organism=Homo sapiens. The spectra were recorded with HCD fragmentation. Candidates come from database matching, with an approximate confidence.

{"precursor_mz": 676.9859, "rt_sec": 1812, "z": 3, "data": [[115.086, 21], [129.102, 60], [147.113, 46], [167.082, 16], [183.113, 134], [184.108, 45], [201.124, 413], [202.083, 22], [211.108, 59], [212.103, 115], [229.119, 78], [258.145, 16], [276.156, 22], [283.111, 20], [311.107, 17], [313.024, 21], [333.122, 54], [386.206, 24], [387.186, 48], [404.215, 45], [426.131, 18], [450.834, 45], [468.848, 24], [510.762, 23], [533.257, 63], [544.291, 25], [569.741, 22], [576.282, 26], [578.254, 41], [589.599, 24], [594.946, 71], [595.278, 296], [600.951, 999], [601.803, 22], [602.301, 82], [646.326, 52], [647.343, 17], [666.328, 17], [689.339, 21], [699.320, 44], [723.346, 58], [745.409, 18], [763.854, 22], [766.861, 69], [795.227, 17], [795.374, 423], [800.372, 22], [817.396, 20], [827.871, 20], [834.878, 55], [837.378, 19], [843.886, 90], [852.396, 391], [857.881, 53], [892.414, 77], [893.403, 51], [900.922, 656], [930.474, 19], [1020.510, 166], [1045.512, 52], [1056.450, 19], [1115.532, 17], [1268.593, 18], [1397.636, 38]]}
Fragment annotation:
y1-H2O: 129.102
y1: 147.113
PN-CO internal: 184.108
a2: 201.124
SN internal: 202.083
b2-H2O: 211.108
PN internal: 212.103
b2: 229.119
y2-H2O: 258.145
y2: 276.156
y3-H2O: 386.206
y3-NH3: 387.186
y3: 404.215
y4: 533.257
y9(2+): 544.291
b11-NH3(2+): 569.741
b11(2+): 578.254
y16(3+): 600.951
y10(2+): 601.803
y11(2+): 666.328
y12(2+): 723.346
y6: 745.409
y13(2+): 766.861
y14(2+): 795.374
y15-NH3(2+): 843.886
y15(2+): 852.396
y16-NH3(2+): 892.414
y16(2+): 900.922
Rank 1: EVPNGSNEDRGEVLEQEK
How sure: 0.99
PTMs: none
Chemical formula: C82H133N25O35
Monoisotopic mass: 2027.9396 Da
Mass error: -1.8 ppm
Cleavages seen: 14 of 17
Protein: Polycomb group RING finger protein 2 (PCGF2, P35227)
Residues: 105-122
Observed mass: 2027.936 Da